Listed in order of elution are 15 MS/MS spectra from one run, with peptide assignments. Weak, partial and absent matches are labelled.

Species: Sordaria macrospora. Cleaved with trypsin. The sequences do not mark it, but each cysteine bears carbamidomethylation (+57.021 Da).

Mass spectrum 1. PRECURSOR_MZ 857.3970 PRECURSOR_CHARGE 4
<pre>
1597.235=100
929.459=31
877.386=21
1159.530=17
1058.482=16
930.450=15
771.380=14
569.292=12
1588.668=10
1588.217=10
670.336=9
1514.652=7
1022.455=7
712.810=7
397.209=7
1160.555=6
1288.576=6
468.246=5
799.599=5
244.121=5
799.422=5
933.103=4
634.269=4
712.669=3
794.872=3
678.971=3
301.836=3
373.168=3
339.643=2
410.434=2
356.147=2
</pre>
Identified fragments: none
Shortlist: unknown

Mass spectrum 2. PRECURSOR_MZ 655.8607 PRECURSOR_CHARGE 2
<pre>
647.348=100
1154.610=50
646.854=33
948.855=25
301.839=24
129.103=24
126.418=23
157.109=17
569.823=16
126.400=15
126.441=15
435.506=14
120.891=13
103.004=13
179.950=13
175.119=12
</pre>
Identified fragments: none
Shortlist: no confident match

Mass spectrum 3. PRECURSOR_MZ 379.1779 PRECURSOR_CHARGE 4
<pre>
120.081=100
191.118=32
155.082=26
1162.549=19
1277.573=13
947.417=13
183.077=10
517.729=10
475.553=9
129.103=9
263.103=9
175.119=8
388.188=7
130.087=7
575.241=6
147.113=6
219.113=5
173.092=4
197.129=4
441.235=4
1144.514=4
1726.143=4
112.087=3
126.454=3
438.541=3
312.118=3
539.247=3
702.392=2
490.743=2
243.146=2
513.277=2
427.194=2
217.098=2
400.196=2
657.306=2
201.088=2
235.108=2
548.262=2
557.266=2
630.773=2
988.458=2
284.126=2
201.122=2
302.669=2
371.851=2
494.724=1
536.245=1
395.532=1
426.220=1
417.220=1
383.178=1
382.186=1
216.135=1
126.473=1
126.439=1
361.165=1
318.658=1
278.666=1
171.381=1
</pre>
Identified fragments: none
Shortlist: unassigned

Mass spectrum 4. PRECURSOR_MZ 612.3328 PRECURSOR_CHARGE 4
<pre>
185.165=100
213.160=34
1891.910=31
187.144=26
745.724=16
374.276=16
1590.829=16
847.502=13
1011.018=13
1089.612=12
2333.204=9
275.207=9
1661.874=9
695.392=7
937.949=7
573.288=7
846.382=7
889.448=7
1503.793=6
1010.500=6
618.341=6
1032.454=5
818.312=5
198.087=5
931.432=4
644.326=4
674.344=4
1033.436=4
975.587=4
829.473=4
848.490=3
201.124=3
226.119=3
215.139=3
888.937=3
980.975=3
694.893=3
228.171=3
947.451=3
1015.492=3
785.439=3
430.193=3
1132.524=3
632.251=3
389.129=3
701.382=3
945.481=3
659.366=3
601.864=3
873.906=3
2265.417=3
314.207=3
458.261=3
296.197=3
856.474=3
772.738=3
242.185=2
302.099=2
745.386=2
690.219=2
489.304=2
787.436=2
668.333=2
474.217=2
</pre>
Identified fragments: none
Shortlist: unidentified

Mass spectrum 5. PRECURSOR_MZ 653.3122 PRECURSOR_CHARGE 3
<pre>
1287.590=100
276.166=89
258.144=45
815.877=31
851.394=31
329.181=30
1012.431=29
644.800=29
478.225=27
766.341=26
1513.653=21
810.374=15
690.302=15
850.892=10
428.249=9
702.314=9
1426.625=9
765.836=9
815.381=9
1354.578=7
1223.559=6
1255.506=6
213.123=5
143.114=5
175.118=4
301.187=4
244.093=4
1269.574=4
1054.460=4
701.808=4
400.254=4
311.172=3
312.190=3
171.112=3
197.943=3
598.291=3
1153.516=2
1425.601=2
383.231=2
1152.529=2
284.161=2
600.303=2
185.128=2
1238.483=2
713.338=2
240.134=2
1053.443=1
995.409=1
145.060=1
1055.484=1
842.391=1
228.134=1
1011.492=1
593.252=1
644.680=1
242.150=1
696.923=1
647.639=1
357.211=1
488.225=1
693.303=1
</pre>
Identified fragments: none
Shortlist: no reliable match

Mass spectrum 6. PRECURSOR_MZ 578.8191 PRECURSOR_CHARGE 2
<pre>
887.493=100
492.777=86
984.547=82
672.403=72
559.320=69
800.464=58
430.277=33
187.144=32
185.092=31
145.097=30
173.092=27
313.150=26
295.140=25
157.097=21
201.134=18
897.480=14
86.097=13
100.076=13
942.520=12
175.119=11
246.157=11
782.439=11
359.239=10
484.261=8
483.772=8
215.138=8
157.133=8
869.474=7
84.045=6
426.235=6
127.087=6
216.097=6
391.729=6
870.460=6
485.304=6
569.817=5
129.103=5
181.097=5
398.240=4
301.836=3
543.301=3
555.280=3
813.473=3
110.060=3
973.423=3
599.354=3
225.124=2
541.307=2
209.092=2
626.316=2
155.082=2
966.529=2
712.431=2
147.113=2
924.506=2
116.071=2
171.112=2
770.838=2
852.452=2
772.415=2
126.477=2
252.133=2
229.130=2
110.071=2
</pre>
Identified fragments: none
Shortlist: none found

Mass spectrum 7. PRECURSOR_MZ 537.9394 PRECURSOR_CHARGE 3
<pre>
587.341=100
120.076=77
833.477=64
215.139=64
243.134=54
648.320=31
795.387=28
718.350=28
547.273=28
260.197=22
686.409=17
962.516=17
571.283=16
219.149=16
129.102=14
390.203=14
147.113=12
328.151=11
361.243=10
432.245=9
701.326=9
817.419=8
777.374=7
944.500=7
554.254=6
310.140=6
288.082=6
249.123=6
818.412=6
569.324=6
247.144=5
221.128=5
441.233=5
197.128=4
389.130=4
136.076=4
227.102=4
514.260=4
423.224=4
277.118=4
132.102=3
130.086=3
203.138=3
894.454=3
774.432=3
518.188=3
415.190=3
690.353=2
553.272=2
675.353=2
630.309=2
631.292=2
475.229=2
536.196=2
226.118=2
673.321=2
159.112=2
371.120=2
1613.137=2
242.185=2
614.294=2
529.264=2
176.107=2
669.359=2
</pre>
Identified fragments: none
Shortlist: unknown

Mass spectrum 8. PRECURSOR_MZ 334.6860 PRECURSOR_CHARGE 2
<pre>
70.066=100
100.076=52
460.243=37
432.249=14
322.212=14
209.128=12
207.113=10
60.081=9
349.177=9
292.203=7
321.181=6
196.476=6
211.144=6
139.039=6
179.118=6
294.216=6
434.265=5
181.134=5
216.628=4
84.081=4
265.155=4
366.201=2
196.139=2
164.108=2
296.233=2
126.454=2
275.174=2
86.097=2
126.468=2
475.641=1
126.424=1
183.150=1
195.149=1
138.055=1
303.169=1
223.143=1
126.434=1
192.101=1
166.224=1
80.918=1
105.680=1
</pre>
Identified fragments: none
Shortlist: unknown

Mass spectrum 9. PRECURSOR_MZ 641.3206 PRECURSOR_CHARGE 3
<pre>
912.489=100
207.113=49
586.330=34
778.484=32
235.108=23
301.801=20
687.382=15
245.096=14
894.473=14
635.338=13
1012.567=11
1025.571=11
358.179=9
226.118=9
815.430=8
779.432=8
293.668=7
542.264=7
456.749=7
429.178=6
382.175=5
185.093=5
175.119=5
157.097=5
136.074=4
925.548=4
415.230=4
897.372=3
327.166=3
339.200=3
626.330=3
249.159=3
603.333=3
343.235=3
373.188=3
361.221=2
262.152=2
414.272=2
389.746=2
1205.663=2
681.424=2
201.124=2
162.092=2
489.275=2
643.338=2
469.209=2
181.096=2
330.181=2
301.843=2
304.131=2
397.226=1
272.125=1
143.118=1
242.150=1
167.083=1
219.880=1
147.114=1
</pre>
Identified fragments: none
Shortlist: no reliable match

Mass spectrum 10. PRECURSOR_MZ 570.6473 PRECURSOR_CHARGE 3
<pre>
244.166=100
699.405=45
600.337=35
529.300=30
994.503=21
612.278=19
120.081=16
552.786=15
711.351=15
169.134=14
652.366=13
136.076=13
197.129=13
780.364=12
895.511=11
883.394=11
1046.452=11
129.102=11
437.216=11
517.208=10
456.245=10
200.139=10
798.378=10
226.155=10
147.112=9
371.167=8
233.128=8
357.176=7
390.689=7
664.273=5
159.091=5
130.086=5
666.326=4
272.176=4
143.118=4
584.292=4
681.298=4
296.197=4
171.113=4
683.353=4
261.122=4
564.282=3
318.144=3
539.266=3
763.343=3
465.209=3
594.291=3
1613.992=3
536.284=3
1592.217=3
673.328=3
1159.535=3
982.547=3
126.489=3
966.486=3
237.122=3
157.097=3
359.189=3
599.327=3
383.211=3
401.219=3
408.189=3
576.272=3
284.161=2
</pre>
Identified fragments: none
Shortlist: unknown

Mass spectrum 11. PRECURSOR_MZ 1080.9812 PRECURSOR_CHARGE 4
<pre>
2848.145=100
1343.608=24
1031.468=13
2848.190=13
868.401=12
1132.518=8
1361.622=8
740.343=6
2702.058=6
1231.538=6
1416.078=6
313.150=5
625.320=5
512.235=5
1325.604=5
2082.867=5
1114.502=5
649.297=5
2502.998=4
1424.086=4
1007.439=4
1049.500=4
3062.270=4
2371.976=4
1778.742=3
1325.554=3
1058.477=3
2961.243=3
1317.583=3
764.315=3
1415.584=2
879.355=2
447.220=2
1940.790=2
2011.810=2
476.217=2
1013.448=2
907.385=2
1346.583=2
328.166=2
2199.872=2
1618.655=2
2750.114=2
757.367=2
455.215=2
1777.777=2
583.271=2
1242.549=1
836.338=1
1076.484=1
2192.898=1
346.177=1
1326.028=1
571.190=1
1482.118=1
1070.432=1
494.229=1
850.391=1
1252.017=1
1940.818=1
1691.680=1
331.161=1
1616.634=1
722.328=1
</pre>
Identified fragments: none
Shortlist: none found

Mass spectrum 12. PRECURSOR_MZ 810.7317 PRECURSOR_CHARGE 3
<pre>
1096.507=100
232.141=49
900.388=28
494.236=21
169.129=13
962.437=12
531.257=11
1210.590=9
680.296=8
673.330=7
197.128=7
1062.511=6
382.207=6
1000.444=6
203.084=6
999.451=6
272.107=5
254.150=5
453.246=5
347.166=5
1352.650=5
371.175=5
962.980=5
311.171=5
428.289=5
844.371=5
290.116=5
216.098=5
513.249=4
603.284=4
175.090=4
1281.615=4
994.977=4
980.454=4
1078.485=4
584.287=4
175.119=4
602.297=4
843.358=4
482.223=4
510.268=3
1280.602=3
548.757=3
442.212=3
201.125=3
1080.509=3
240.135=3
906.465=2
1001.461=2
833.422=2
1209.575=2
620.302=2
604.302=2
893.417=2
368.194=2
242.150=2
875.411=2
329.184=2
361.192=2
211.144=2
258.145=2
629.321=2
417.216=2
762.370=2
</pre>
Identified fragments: none
Shortlist: unidentified

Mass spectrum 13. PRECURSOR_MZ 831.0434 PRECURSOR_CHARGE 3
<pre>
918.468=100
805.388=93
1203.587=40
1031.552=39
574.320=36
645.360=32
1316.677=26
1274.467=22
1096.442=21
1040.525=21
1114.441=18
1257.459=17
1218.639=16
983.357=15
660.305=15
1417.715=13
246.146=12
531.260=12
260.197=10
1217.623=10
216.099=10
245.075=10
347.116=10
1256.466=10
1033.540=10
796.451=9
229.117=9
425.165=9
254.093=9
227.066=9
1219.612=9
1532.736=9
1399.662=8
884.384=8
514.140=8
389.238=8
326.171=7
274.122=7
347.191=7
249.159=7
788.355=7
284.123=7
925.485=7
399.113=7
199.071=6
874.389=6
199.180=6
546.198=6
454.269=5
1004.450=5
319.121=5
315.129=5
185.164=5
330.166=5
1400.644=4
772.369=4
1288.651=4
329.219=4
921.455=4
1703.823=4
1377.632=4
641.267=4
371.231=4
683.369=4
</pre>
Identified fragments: none
Shortlist: unknown
Some peaks fit a peptide that may have been co-isolated: KLSPQEIEDYLTNL (2+, m/z 831.93): y2 246.146, b3 329.219, y3 347.191, b6 683.369, b7 796.451, b9 1040.525, b10 1203.587, b11 1316.677, b12 1417.715

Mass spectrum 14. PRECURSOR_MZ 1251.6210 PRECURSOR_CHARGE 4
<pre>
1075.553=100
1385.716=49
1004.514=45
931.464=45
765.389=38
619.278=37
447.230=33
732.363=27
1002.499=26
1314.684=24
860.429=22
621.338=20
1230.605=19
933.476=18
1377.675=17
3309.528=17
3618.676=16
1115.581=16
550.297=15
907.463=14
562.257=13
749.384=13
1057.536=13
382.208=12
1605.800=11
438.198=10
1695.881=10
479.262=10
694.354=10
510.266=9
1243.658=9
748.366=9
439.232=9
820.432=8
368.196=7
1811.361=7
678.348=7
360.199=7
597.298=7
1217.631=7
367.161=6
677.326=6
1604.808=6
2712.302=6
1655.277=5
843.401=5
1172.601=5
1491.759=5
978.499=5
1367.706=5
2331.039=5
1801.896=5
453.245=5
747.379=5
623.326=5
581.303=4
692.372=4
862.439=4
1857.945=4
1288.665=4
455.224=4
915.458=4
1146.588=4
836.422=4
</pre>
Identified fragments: none
Shortlist: no reliable match

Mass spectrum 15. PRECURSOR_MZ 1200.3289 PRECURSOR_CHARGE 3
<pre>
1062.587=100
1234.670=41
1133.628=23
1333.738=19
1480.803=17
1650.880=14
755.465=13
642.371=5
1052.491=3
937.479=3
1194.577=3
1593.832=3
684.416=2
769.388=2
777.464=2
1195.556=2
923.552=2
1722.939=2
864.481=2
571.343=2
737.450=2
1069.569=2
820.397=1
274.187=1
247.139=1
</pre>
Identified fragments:
y2: 274.187
y7: 777.464
y8: 864.481
y10: 1062.587
y11: 1133.628
y12: 1234.670
y13: 1333.738
y14: 1480.803
y16: 1650.880
b6: 642.371
b7: 755.465
b9: 923.552
b7-H2O: 737.450
Shortlist:
- AKEVTLLPAPEGWSLVDAAGLFVTAPTSYGALVVR (90%)
Chemical formula: C167H264N40O48
Calculated mass: 3597.9447 Da
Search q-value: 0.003